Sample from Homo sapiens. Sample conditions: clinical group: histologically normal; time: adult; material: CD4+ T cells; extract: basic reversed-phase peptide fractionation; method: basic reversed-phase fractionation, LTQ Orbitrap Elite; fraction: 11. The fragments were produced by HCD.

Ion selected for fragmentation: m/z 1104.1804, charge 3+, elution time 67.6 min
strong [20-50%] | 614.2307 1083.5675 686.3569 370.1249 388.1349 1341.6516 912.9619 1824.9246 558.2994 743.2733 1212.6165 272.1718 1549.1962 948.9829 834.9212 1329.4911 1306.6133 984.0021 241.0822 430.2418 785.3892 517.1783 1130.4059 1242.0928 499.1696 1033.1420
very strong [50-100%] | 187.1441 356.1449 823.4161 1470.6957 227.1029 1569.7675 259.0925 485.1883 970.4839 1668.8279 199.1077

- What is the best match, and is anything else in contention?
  {"TIPEEEEEEEEAAGVVVEEELFHQQGTPR": "near certain, 99%"}

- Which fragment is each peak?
  y_2 +PR 272.1718
y_4 +GT 430.2418
y_5 +Q 558.2994
y_6 +Q 686.3569
y_7 +H 823.4161
y_8 +F 970.4839
y_9 +L 1083.5675
y_10 +E 1212.6165
y_11 +E 1341.6516
y_12 +E 1470.6957
y_13 +V 1569.7675
y_13++ 785.3892
y_14 +V 1668.8279
y_14++ 834.9212
y_16 +GV 1824.9246
y_16++ 912.9619
y_18++ +AA 984.0021
y_22++ 1242.0928
y_23++ +E 1306.6133
a_2 187.1441
internal TP 199.1077
internal PE 227.1029
internal EE-H2O 241.0822
internal EE 259.0925
internal PEE 356.1449
internal EEE-H2O 370.1249
internal EEE 388.1349
internal PEEE 485.1883
internal EEEE 517.1783
internal PEEEE 614.2307
internal PEEEEE 743.2733

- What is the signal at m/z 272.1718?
  m/z 272.1718: y_2, the last 2 residues (PR), charge 1+.